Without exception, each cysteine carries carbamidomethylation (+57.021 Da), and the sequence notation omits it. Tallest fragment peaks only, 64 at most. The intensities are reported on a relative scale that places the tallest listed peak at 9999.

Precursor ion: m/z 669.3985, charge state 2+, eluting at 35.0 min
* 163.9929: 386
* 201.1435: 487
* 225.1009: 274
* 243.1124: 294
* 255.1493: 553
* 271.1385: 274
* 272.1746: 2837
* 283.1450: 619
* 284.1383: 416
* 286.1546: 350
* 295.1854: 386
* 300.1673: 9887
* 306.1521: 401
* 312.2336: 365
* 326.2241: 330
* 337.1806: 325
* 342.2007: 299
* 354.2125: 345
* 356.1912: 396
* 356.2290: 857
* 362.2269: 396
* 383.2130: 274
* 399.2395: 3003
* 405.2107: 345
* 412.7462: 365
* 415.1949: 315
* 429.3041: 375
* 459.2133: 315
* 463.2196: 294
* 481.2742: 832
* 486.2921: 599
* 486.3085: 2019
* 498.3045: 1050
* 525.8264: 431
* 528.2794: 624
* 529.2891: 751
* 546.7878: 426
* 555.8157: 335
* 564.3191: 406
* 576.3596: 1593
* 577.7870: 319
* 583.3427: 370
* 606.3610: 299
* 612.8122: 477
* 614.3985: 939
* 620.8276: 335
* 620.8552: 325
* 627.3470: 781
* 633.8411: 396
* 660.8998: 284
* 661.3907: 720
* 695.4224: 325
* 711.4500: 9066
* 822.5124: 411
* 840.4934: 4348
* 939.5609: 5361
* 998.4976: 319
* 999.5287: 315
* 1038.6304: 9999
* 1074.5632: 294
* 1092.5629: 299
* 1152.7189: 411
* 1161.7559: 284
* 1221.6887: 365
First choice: WLVVEPKPTLR, 99%
Modified residues: none
Formula: C64H104N16O15
Theoretical neutral mass: 1336.7867 Da
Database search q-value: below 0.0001
Protein: histidine kinase (CCNA_01239, A0A0H3C621)
Protein's organism: Caulobacter vibrioides
Measured neutral mass: 1336.782 Da
Fragment assignments: 614.3985 (y5), 711.4500 (y6), 356.2290 (y6^2), 840.4934 (y7), 939.5609 (y8), 1038.6304 (y9), 576.3596 (y10^2), 300.1673 (b2), 399.2395 (b3), 498.3045 (b4), 627.3470 (b5), 272.1746 (a2)

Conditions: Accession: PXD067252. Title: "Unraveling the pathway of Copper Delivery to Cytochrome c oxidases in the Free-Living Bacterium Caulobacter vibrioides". The biological source of the sample is Caulobacter vibrioides NA1000. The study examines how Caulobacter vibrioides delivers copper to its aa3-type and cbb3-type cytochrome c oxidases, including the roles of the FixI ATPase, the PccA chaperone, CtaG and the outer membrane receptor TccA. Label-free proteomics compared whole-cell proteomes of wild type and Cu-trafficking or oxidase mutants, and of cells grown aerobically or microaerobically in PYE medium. Sample details: strain: NA1000; material: whole cells. Digest: trypsin. Spectrometer: timsTOF Pro.